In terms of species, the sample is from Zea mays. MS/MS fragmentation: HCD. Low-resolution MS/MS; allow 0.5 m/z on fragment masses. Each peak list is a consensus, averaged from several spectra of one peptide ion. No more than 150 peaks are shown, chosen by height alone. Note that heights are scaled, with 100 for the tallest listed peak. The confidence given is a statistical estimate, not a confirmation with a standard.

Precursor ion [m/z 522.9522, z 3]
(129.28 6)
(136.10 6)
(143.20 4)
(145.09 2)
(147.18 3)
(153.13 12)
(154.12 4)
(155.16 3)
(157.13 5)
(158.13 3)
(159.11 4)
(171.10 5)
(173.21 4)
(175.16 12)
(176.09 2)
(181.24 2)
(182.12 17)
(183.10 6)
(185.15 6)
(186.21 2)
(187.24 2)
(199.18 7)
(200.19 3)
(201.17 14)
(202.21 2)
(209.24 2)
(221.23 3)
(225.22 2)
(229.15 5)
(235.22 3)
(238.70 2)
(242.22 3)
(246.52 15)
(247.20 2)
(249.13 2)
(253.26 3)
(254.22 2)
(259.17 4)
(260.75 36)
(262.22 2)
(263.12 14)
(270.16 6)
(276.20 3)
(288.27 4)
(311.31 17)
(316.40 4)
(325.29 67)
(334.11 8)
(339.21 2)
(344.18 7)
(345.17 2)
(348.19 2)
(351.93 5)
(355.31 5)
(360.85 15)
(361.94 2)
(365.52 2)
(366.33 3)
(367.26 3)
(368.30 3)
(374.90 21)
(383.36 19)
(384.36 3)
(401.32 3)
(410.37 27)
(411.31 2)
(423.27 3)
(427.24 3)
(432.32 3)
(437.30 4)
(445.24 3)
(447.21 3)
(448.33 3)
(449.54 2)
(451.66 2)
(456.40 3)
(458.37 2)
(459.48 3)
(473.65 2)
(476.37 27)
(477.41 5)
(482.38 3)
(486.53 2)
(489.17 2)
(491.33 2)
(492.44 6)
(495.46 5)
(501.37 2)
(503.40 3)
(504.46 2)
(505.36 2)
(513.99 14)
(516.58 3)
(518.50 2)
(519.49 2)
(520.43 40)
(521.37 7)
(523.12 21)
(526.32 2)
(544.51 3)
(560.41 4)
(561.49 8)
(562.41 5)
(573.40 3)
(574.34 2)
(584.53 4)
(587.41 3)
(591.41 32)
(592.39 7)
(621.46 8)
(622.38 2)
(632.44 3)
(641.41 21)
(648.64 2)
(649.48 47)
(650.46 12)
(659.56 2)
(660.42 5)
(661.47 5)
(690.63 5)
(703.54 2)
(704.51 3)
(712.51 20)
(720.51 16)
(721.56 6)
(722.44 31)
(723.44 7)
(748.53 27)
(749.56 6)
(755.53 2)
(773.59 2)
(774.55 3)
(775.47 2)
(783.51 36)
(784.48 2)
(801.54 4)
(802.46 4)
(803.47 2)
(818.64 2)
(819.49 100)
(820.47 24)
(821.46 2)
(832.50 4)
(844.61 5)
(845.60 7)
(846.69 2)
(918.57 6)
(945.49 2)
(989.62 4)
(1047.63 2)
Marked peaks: y1 +R at 175.16 | y2 +T at 276.20 | y4 +TV at 476.37 | y5 +D at 591.41 | y6 +M at 722.44 | y7 +P at 819.49 | y7^2 at 410.37 | y8 +V at 918.57 | y9 +E at 1047.63 | b3 +RIL at 383.36 | b4 +H at 520.43 | b4^2 at 260.75 | b5^2 +E at 325.29 | b6 +V at 748.53 | b6^2 at 374.90 | b7 +P at 845.60 | b5 or y11^2 at 649.48 | b3 13C at 384.36 | y4 13C at 477.41 | b4 13C at 521.37 | y5 13C at 592.39 | y6 13C at 723.44 | b6 13C at 749.56 | y7 13C at 820.47 | b7 13C at 846.69
Match: RILHEVPMDTVTR (confident, 99%)
Modifications: none; Cleavages seen: 9 of 12